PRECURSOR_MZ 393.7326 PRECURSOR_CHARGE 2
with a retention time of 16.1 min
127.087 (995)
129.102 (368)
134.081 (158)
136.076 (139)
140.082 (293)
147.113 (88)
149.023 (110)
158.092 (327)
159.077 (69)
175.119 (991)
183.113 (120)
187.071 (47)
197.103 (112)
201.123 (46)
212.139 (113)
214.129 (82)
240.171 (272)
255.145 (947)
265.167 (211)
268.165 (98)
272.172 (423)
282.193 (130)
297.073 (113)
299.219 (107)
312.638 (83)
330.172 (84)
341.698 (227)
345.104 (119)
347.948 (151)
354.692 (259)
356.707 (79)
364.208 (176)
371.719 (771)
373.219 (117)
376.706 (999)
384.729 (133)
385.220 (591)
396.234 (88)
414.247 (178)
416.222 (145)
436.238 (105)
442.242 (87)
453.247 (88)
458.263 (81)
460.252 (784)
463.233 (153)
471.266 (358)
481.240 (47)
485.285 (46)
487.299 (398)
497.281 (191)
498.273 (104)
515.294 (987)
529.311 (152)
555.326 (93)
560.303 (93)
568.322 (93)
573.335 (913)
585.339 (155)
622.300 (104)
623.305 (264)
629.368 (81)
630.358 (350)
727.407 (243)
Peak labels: 175.119 y_1, 272.172 y_2, 529.311 y_5, 630.358 y_6, 515.294 b_5, 158.092 y_1-17, 255.145 y_2-17, 497.281 b_5-18, 498.273 b_5-17, 487.299 a_5, 384.729 precursor-18^2, 385.220 precursor-17^2
Proposed sequence: RTVSAPR
Confidence in the match: 45%
Alternative assignments: RGSTLPR - 10%; something unlisted - 45%
More than one peptide fits the precursor and some of the fragments.
Observed mass: 785.451 Da

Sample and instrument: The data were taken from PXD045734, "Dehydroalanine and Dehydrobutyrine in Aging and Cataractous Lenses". Organism: Homo sapiens. Sample conditions: material: lens fiber cells; extract: urea-insoluble fraction. The protease used was trypsin. The measurements used Q Exactive as the mass spectrometer and HCD for fragmentation.